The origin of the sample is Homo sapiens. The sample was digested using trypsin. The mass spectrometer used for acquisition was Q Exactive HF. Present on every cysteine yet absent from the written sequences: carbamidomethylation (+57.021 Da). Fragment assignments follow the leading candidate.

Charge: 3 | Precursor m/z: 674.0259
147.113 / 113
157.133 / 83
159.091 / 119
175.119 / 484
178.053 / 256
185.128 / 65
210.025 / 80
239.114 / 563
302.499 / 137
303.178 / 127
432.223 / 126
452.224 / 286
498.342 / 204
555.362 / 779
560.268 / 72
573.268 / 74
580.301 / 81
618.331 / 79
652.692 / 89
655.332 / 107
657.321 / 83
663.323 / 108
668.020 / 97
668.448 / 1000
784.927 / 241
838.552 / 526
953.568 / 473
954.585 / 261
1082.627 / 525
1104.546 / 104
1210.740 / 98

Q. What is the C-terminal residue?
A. Arginine, symbol R.

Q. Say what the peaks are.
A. 175.119 is y1 +R | 498.342 is y4 +PII | 555.362 is y5 +G | 668.448 is y6 +L | 838.552 is y8 +GI | 953.568 is y9 +D | 1082.627 is y10 +E | 784.927 is y14^2 | 239.114 is b2 +HT | 452.224 is b4 +VN | 663.323 is b6 +PN | 652.692 is prec-64^3 | 668.020 is prec-18^3

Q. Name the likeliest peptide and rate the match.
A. HTVNPNM(+15.99)KEDGILGPIIR
Chance of being right: 99%

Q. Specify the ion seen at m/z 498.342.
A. The ion at m/z 498.342 is y4, corresponding to the last 4 residues (PIIR), charge 1+.

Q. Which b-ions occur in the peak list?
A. b2, b4 and b6.

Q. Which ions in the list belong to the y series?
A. y1, y4, y5, y6, y8, y9, y10 and y14.